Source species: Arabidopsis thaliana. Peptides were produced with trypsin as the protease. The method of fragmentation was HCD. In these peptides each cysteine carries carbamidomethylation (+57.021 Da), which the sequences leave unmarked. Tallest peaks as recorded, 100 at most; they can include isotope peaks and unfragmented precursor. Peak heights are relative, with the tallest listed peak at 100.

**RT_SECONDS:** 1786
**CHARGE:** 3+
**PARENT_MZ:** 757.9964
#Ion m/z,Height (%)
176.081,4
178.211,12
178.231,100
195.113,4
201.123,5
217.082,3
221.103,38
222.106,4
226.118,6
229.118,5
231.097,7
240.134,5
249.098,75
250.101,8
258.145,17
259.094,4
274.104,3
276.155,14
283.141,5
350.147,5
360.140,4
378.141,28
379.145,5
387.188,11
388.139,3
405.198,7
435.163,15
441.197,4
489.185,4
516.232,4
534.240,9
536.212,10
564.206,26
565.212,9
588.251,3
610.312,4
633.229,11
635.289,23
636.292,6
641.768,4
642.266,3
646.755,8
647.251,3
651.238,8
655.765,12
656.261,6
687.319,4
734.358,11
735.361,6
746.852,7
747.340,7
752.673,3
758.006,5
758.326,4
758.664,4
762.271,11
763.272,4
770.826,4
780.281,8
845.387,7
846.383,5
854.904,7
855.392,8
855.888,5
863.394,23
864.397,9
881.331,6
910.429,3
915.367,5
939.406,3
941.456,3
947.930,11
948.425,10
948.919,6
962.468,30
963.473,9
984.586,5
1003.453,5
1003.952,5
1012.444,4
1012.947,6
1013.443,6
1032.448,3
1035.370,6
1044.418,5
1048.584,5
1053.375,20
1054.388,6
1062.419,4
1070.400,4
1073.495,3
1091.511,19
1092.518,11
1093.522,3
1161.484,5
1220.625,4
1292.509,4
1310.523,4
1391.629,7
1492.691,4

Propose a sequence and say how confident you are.
(-17.03)-QHEGESETGDKEVEVTEEEK
Probability correct: 99%

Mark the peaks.
249.098 (b2), 221.103 (a2), 962.468 (y8), 378.141 (b3), 564.206 (b5), 863.394 (y7), 635.289 (y5), 1053.375 (b10), 1091.511 (y9), 258.145 (y2-18), 435.163 (b4), 276.155 (y2), 655.765 (b12(2+)), 762.271 (b7-18), 387.188 (y3-18), 734.358 (y6), 633.229 (b6-18), 947.930 (y17(2+)), 1092.518 (y9 isotope), 948.425 (y17(2+) isotope), 536.212 (a5), 534.240 (y4), 565.212 (b5 isotope), 963.473 (y8 isotope), 864.397 (y7 isotope), 250.101 (b2 isotope), 651.238 (b6), 780.281 (b7), 646.755 (b12-18(2+)), 231.097 (int(ET)), 405.198 (y3), 746.852 (y13(2+)), 845.387 (y7-18), 1012.947 (y18(2+) isotope), 636.292 (y5 isotope), 1035.370 (b10-18), 1013.443 (y18(2+) 2nd isotope), 948.919 (y17(2+) 2nd isotope), 735.361 (y6 isotope), 881.331 (b8), 656.261 (b12(2+) isotope), 379.145 (b3 isotope), 846.383 (y7-18 isotope), 1003.453 (y18-18(2+)), 201.123 (int(VT)), 1003.952 (y18-18(2+) isotope), 229.118 (int(EV)), 350.147 (a3), 222.106 (a2 isotope), 687.319 (y12-18(2+)), 360.140 (int(TEE)), 1310.523 (b12), 1012.444 (y18(2+)), 516.232 (y4-18), 489.185 (int(TEEE)), 610.312 (y10(2+)), 1292.509 (b12-18), 763.272 (b7-18 isotope), 259.094 (int(EE)), 1492.691 (y13), 647.251 (b12-18(2+) isotope), 274.104 (int(GES)), 217.082 (int(ES)), 388.139 (int(EEE)), 1093.522 (y9 2nd isotope), 1073.495 (y9-18), 939.406 (y17-17(2+))

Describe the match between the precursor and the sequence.
We calculate m/z 757.9960, so the error is +0.5 ppm.

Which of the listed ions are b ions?
b2, b3, b4, b5, b6, b7, b8, b10 and b12.

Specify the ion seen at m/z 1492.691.
m/z 1492.691, ion y13, the last 13 residues (TGDKEVEVTEEEK), charge 1+.